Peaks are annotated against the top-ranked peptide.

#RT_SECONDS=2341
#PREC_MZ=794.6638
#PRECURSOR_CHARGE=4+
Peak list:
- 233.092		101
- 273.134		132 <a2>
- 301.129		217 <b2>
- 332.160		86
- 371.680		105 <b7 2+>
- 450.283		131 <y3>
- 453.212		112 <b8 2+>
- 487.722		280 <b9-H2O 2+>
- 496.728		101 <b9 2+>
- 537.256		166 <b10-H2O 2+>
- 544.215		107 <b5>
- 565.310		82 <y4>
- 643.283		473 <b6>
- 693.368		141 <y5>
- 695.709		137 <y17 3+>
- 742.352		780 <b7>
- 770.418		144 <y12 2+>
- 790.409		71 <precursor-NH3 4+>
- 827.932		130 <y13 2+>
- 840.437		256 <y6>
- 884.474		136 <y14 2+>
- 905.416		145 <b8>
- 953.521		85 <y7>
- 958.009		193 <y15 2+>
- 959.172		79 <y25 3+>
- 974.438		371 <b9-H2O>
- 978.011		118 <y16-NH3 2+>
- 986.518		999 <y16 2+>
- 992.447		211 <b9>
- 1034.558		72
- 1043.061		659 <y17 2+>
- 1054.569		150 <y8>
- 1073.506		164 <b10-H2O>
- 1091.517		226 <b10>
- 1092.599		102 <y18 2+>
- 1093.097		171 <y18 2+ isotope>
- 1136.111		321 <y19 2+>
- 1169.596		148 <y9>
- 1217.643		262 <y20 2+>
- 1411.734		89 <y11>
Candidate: HYAGDVVYSVIGFIDKNKDTLFQDFKR
Probability correct: 99%
Could also be: none found
PTMs: none
Molecular formula: C147H219N37O42
Matched intensity: 97%
Bond coverage: 20 of 26
Taxon: Homo sapiens
Neutral mass: 3174.626 Da

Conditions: The sample originates from Homo sapiens. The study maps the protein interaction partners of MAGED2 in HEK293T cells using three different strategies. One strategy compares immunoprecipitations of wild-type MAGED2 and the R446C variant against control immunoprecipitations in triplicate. Experimental condition: strain: HEK293T; material: cells; treatment: control immunoprecipitation. Digestion of the proteins employed trypsin. Method used for fragmentation: HCD.